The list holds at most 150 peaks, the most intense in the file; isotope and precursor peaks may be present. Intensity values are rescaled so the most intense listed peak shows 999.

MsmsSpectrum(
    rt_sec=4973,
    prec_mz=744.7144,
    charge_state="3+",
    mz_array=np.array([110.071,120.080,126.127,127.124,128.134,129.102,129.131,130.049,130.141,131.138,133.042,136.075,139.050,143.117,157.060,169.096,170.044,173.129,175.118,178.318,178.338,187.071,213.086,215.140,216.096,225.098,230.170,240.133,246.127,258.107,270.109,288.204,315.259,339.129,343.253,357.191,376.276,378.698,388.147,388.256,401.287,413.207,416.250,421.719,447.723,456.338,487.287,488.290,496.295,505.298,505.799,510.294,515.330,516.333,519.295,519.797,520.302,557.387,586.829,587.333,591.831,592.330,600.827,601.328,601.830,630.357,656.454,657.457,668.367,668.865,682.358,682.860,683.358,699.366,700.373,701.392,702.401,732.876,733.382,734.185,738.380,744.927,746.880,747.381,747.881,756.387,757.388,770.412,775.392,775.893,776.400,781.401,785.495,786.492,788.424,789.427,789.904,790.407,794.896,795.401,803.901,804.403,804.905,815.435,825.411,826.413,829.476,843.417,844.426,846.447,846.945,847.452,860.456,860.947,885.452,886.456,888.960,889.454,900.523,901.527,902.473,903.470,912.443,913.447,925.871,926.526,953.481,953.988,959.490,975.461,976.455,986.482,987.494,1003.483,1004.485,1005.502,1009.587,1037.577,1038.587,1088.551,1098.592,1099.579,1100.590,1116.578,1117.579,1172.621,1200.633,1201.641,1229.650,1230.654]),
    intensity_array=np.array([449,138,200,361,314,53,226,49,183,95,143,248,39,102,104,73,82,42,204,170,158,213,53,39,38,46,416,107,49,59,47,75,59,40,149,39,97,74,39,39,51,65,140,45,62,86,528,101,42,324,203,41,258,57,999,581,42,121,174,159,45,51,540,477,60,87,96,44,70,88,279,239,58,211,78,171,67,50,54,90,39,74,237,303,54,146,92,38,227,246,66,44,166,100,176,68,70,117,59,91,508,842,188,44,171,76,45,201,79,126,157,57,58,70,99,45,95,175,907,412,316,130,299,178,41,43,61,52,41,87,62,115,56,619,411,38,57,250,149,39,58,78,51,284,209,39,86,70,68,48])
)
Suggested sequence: (tmt)-WAPDGSC(cam)ILTNSADNILR (very strong, 99%)
PTMs: a TMT 6/10/11-plex tag on the N-terminus and carbamidomethylation on C7
Molecular formula: C93[13C]4H155N26[15N]O31S
Precursor mass error: +0.3 ppm
Explained intensity: 26%
Backbone bonds with an ion: 13 of 17
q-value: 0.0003
Organism: Homo sapiens
Neutral mass: 2231.121 Da
Order taken from the database: P3-D4, C7-T10
Fragment assignments: 126.127: reporter, 127.124: reporter, 128.134: reporter, 129.131: reporter, 130.141: reporter, 131.138: reporter, 133.042: immonium C(cam), 175.118: y(1)+, 230.170: cleaved tag, 288.204: y(2)+, 388.256: a(1)+, 401.287: y(3)+, 416.250: b(1)+, 487.287: b(2)+, 488.290: b(2)+ 13C, 515.330: y(4)+, 516.333: y(4)+ 13C, 630.357: y(5)+, 699.366: b(4)+, 700.373: b(4)+ 13C, 701.392: y(6)+, 702.401: y(6)+ 13C, 738.380: b(5)-H2O+, 756.387: b(5)+, 757.388: b(5)+ 13C, 770.412: y(7)-H2O+, 788.424: y(7)+, 789.427: y(7)+ 13C, 825.411: b(6)-H2O+, 826.413: b(6)-H2O+ 13C, 843.417: b(6)+, 844.426: b(6)+ 13C, 902.473: y(8)+, 903.470: y(8)+ 13C, 986.482: y(9)-NH3+, 987.494: y(9)-NH3+ 13C, 1098.592: y(10)-H2O+, 1099.579: y(10)-NH3+, 1100.590: y(10)-NH3+ 13C

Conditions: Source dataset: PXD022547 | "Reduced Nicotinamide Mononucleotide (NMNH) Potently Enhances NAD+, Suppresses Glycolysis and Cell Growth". The sample was sourced from Homo sapiens. Conditions of this sample: material: cultured cells. Enzyme: trypsin. Spectra from Orbitrap Fusion Lumos, fragmentation method HCD.